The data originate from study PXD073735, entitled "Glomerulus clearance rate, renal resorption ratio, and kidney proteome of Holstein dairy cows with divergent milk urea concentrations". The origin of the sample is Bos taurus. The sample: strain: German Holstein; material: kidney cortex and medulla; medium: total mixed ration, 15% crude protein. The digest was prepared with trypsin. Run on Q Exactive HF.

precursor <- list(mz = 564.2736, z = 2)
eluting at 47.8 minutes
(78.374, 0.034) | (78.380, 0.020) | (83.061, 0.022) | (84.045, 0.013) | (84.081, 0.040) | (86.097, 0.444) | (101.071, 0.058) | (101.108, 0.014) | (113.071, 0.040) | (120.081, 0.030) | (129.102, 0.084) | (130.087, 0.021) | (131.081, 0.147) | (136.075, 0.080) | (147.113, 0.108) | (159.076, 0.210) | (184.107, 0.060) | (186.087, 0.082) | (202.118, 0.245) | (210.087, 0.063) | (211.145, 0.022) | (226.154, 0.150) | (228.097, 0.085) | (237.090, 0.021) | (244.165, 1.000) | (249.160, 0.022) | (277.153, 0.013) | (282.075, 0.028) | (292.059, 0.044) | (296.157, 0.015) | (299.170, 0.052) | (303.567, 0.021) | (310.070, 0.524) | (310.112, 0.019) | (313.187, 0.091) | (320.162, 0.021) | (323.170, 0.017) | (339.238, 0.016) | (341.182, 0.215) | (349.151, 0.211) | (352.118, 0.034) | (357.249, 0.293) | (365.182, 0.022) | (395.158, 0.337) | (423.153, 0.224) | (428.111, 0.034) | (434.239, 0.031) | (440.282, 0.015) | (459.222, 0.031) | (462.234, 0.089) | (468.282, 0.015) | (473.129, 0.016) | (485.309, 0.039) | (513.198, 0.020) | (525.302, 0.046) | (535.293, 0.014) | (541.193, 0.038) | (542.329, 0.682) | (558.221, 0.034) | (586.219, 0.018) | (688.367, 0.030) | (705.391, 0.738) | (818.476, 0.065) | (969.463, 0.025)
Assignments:
* 147.113 = y1 +K
* 244.165 = y2 +P
* 357.249 = y3 +L
* 485.309 = y4 +Q
* 542.329 = y5 +G
* 705.391 = y6 +Y
* 818.476 = y7 +L
* 969.463 = y8 +C[+47.9847]
* 159.076 = b2 +AS
* 310.070 = b3 +C[+47.9847]
* 423.153 = b4 +L
* 586.219 = b5 +Y
* 129.102 = y1-H2O
* 130.087 = y1-NH3
* 226.154 = y2-H2O
* 339.238 = y3-H2O
* 468.282 = y4-NH3
* 525.302 = y5-NH3
* 688.367 = y6-NH3
* 292.059 = b3-H2O
* 131.081 = a2
* 282.075 = a3
* 395.158 = a4
* 558.221 = a5
* 186.087 = int. GQ
* 211.145 = int. LP
* 249.160 = int. LY-CO
* 277.153 = int. LY
* 299.170 = int. GQL
* 349.151 = int. YGQ
* 352.118 = int. SC[+47.9847]L
* 462.234 = int. LYGQ
* 84.045 = imm(Q-NH3)
* 84.081 = imm(K-NH3)
* 86.097 = imm(L/I)
* 101.071 = imm(Q)
* 101.108 = imm(K)
* 136.075 = imm(Y)
Candidate sequences:
* ASC[+47.9847]LYGQLPK, fairly high, 90%
Chemical formula: C48H78N12O17S
Theoretical neutral mass: 1126.5329 Da
Precursor mass error: -0.2 ppm
Bonds covered: 8 of 9
Order not fixed by the main ion series: A1-S2